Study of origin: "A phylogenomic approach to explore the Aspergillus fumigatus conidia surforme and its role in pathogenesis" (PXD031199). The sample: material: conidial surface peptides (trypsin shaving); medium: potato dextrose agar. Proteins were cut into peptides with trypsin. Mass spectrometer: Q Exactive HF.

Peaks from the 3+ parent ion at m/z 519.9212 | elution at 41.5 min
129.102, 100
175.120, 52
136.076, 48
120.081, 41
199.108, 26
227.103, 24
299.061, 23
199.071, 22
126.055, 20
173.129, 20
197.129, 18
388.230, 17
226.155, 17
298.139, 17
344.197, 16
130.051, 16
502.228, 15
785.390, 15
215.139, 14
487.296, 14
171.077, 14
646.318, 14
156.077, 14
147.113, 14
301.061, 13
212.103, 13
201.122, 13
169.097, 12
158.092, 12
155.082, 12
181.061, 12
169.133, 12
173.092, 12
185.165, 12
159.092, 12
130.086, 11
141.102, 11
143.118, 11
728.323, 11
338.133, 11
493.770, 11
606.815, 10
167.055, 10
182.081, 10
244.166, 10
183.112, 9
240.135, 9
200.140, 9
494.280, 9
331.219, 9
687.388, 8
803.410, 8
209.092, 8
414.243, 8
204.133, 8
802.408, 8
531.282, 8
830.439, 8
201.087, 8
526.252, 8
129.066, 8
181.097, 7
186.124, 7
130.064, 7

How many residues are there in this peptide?
It contains 13 residues.

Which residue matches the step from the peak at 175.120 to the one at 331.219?
A gap of 156.099 fits arginine (R), residue mass 156.101.

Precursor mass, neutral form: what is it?
In daltons, 1556.742, from (m/z − 1.00728) × 3.

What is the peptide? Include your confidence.
#1 ESEPEALDNLERR | 99%

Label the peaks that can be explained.
175.120 is y1; 199.071 is b2-18; 344.197 is y5(2+); 785.390 is y6-17; 158.092 is y1-17; 493.770 is y8(2+); 606.815 is y10(2+); 331.219 is y2; 687.388 is y5; 803.410 is y6 iso1; 802.408 is y6

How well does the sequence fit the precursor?
The theoretical m/z is 519.9216, which gives an error of -0.8 ppm.

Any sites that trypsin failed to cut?
Missed after R12; count 1.